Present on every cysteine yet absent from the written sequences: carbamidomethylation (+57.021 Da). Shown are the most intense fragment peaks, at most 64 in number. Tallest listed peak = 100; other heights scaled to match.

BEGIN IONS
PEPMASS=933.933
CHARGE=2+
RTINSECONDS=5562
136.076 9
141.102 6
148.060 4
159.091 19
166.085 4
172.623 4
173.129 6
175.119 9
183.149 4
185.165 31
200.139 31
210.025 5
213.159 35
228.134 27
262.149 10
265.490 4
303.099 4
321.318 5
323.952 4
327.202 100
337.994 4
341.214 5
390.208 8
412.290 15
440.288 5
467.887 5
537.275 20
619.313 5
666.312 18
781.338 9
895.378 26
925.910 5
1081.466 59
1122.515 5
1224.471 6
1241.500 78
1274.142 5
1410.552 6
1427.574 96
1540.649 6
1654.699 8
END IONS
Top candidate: VLNIWCWNDEFQSR (prob. 0.99)
Chemical formula: C84H119N23O24S; Matched intensity: 87%; Precursor neutral mass: 1865.851 Da
Labelled peaks: y1 at 175.119, y2 at 262.149, y3 at 390.208, y4 at 537.275, y5 at 666.312, y6 at 781.338, y7 at 895.378, y8 at 1081.466, y9 at 1241.500, y10 at 1427.574, y11 at 1540.649, y12 at 1654.699, b2 at 213.159, b3 at 327.202, b4 at 440.288, y9-NH3 at 1224.471, y10-NH3 at 1410.552, a2 at 185.165, a4 at 412.290, internal LN-CO at 200.139, internal LN at 228.134, Imm-W at 159.091

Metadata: Conditions of this sample: organism: human gut metagenome; material: feces; clinical group: healthy; extract: protein fraction from sequential DNA/RNA/protein extraction, in-gel tryptic digest. Digestion enzyme: trypsin. Instrument used: Q Exactive HF.